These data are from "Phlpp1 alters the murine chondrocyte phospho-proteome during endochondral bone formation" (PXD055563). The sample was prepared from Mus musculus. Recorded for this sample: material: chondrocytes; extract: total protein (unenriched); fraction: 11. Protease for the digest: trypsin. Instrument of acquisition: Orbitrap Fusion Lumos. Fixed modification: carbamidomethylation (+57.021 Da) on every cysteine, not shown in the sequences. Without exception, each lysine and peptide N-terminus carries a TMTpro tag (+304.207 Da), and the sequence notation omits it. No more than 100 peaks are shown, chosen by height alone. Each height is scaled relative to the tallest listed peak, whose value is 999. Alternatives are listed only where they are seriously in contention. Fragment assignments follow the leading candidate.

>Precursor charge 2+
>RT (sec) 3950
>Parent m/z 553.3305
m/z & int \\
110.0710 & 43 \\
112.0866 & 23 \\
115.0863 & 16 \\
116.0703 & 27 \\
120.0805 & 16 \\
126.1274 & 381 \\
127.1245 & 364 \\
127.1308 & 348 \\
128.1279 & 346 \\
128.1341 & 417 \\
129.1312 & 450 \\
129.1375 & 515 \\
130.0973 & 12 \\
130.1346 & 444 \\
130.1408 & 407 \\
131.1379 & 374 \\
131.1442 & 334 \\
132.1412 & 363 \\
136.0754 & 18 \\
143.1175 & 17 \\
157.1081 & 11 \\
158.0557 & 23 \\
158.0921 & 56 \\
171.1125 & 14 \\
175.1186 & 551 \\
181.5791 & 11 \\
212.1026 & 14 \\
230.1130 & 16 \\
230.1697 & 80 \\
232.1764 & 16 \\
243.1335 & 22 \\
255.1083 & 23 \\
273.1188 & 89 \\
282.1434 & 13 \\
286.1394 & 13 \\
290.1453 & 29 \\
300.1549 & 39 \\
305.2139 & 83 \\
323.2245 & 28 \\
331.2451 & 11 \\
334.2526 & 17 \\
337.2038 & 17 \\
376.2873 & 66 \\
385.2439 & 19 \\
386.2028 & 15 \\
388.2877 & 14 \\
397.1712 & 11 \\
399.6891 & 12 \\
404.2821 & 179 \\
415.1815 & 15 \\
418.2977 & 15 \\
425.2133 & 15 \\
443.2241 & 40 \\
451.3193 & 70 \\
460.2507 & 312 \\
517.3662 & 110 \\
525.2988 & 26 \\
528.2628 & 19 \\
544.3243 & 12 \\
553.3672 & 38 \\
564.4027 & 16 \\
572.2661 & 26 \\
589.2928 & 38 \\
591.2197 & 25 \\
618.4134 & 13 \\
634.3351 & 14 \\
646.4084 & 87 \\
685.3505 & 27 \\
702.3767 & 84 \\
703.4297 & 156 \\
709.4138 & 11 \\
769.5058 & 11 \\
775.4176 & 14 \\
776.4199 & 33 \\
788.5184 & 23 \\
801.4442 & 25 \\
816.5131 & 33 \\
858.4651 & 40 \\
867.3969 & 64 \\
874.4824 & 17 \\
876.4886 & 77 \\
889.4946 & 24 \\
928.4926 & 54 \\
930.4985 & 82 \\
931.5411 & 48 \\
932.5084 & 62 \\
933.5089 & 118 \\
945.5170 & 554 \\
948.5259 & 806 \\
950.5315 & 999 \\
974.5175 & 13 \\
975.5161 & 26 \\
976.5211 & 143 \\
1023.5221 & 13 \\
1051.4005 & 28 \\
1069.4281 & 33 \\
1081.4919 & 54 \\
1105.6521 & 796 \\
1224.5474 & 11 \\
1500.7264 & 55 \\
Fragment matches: 175.1186 (y1), 290.1453 (y2), 460.2507 (y4), 589.2928 (y5), 702.3767 (y6), 404.2821 (b1), 517.3662 (b2), 646.4084 (b3), 703.4297 (b4), 816.5131 (b5), 931.5411 (b6), 157.1081 (y1-H2O), 158.0921 (y1-NH3), 273.1188 (y2-NH3), 386.2028 (y3-NH3), 443.2241 (y4-NH3), 572.2661 (y5-NH3), 685.3505 (y6-NH3), 376.2873 (a1), 618.4134 (a3), 788.5184 (a5), 544.3243 (precursor-H2O(2+)), 1105.6521 (precursor), 282.1434 (int(IEG-H2O)), 286.1394 (int(GLD)), 300.1549 (int(IEG)), 415.1815 (int(EGLD)), 112.0866 (imm R-NH3), 305.2139 (tag ion), 126.1274 (reporter), 127.1245 (reporter), 127.1308 (reporter), 128.1279 (reporter), 128.1341 (reporter), 129.1312 (reporter), 129.1375 (reporter), 130.1346 (reporter), 130.1408 (reporter), 131.1379 (reporter), 131.1442 (reporter), 132.1412 (reporter)
Proposed sequence: VIEGLDR, 99%
PTMs: only the fixed ones
Molecular formula: C42[13C]7H85N11[15N]2O15
Calculated monoisotopic mass: 1104.6464 Da
Mass error: +0.1 ppm
Share of listed intensity explained: 65%
Cleavages seen: 6 of 6
Species: Mus musculus